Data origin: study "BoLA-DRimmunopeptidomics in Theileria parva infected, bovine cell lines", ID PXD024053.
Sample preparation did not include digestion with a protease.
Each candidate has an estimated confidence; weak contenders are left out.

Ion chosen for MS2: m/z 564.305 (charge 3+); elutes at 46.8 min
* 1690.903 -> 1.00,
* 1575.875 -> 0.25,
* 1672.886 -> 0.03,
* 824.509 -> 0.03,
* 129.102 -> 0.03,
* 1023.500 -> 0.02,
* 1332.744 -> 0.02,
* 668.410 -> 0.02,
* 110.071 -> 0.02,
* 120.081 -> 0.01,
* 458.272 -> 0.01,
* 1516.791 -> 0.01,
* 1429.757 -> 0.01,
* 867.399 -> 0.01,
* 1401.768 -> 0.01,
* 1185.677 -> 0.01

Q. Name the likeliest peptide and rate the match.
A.
* DSRFVFDRPLPVSR: 99%

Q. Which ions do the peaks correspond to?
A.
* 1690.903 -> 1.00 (precursor),
* 1575.875 -> 0.25 (y13),
* 1672.886 -> 0.03 (?),
* 824.509 -> 0.03 (y7),
* 129.102 -> 0.03 (?),
* 1023.500 -> 0.02 (b8),
* 1332.744 -> 0.02 (y11),
* 668.410 -> 0.02 (y6),
* 110.071 -> 0.02 (?),
* 120.081 -> 0.01 (immonium F),
* 458.272 -> 0.01 (y4),
* 1516.791 -> 0.01 (b13),
* 1429.757 -> 0.01 (b12),
* 867.399 -> 0.01 (b7),
* 1401.768 -> 0.01 (a12),
* 1185.677 -> 0.01 (y10)

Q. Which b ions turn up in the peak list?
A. b7, b8, b12 and b13.